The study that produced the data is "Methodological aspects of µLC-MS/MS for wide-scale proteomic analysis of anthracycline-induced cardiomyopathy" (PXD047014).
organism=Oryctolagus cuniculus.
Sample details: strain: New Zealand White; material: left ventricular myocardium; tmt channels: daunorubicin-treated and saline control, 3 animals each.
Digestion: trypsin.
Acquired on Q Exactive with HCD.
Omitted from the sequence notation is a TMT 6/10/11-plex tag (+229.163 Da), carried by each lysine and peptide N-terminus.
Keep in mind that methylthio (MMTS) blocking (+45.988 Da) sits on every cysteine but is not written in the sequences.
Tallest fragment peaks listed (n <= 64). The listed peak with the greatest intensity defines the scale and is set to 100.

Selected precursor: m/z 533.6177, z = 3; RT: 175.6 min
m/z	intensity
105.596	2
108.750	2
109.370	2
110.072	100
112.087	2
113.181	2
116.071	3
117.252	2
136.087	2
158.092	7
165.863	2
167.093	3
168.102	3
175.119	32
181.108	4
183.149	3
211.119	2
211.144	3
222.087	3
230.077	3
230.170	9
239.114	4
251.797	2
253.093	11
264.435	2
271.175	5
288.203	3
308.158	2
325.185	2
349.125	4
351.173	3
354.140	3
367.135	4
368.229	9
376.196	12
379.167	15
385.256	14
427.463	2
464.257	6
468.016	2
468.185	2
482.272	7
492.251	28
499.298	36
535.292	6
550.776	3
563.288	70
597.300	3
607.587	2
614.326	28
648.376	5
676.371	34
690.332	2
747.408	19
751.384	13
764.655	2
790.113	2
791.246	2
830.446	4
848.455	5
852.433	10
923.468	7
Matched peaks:
m/z 110.072: imm H
m/z 112.087: imm R-NH3
m/z 158.092: y1-NH3
m/z 175.119: y1
m/z 183.149: int(PL-CO)
m/z 211.119: int(TH-CO)
m/z 211.144: int(PL)
m/z 230.077: int(DN)
m/z 230.170: whole tag
m/z 239.114: int(TH)
m/z 253.093: int(HD)
m/z 271.175: y2-NH3
m/z 288.203: y2
m/z 325.185: int(NPL)
m/z 351.173: a1
m/z 354.140: int(THD)
m/z 367.135: int(HDN)
m/z 368.229: y3-NH3
m/z 376.196: y6^2
m/z 379.167: b1
m/z 385.256: y3
m/z 464.257: a2
m/z 468.185: int(THDN)
m/z 482.272: y4-NH3
m/z 492.251: b2
m/z 499.298: y4
m/z 535.292: a3
m/z 550.776: b8^2
m/z 563.288: b3
m/z 597.300: y5-NH3
m/z 614.326: y5
m/z 648.376: a4
m/z 676.371: b4
m/z 747.408: b5
m/z 751.384: y6
m/z 830.446: b6-H2O
m/z 848.455: b6
m/z 852.433: y7
m/z 923.468: y8
Peptide matches:
* CLALATHDNPLR (prob. 0.99)
Mods: only the fixed ones
Mass error: +2.6 ppm
Backbone bonds with an ion: 11 of 11
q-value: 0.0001
Observed mass: 1597.831 Da
Residues the ladder does not order: none